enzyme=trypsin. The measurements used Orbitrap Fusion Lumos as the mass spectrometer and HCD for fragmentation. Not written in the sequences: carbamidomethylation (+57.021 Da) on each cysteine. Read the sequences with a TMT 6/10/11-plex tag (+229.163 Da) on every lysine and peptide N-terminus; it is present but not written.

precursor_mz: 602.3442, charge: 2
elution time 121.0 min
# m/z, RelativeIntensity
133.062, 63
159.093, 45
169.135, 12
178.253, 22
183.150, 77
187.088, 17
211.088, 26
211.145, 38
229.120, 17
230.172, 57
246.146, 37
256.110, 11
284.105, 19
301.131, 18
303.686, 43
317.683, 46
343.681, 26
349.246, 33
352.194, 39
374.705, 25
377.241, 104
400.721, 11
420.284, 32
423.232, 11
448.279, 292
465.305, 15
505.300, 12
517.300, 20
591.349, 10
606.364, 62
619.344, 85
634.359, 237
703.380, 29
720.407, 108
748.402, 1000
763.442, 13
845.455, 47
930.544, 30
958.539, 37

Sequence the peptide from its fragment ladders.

For precursor m/z 602.3442 and charge 2+: neutral mass 1202.674 Da.

The b series goes from the N-terminus, and its starting value is a proton (1.007):
b1 377.241: +376.234 = F with the terminal +229.16
b2 448.279: +71.038 = A
b3 634.359: +186.080 = W
b4 748.402: +114.043 = N
b5 845.455: +97.053 = P
b6 958.539: +113.084 = L/I
From the last b ion up to MH+ less water: 227.13 = a gap that may be A + R, or L/I + N, or Q + V (this step gives no order)

What the steps support is FAWNPL[227.13 Da]; they leave the rest open. I and L are not distinguished.

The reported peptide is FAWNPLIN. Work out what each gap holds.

IN accounts for the 227.13 gap (calc. 227.127).
Its calculated mass is 1202.665 Da, and the precursor gives 1202.674.

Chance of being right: 0.99
Annotation:
y1: 133.062
immonium W: 159.093
internal PL-CO: 183.150
internal PL: 211.145
y2-NH3: 229.120
intact tag: 230.172
y2: 246.146
internal WN: 301.131
a1: 349.246
b1: 377.241
a2: 420.284
b2: 448.279
a3: 606.364
b3: 634.359
a4: 720.407
b4: 748.402
b5: 845.455
a6: 930.544
b6: 958.539